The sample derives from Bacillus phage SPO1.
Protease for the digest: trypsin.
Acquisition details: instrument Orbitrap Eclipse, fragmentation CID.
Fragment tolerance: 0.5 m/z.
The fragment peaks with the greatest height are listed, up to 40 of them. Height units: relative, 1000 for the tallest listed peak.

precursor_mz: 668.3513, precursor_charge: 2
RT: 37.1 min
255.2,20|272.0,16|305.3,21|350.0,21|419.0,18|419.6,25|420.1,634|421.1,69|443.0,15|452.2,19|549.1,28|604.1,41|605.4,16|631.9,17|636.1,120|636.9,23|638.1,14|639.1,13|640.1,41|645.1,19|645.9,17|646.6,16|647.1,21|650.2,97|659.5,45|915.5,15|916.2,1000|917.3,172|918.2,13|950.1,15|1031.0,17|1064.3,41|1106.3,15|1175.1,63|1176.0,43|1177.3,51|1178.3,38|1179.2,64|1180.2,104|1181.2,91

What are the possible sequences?
[TMTpro]-DPQTFGNPR
Probability: 0.95

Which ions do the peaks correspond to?
420.1 -> b1, 421.1 -> b1 iso1, 916.2 -> y8, 917.3 -> y8 iso1, 1064.3 -> b7